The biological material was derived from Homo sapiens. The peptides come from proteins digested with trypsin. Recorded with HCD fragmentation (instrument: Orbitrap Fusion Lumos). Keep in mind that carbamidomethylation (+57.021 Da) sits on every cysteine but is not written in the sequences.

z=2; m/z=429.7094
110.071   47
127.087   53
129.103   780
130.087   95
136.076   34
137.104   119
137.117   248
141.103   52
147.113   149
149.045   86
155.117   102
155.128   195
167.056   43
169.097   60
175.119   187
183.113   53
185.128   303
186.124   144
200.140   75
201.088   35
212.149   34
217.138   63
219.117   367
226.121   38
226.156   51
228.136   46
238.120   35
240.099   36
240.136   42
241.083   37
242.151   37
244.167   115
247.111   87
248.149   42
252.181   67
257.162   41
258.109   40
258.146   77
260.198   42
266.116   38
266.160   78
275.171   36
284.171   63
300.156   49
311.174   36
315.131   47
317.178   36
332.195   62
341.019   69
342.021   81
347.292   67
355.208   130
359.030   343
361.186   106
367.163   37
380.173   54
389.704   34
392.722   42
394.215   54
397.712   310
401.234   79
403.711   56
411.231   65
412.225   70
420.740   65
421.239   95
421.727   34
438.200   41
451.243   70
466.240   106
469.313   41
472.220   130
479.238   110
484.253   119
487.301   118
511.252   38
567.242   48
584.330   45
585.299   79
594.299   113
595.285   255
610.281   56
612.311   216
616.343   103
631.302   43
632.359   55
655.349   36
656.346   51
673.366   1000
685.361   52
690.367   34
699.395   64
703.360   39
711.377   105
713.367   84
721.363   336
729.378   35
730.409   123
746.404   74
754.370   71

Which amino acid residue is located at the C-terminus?
K = lysine.

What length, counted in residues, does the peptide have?
7 residues long.

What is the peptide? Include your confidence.
M(ox)VQEAEK(+8) (near certain)

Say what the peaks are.
a_2 = 219.12; prec-64^2 = 397.71; y_5-17 = 595.29; y_1-18 = 137.12; y_5 = 612.31; y_1 = 155.13; y_3 = 355.21; y_4 = 484.25; y_5-18 = 594.30; y_4-18 = 466.24; y_6 = 711.38; b_2 = 247.11; y_2-18 = 266.16; y_2 = 284.17; b_2-64 = 183.11; b_5-64 = 511.25; b_3-64 = 311.17

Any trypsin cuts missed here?
None.

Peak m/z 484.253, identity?
Ion y_4 is the peak at m/z 484.253: the last 4 residues (EAEK), charge 1+.

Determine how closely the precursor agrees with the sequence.
The deviation from the calculated m/z of 429.7095 is -0.2 ppm.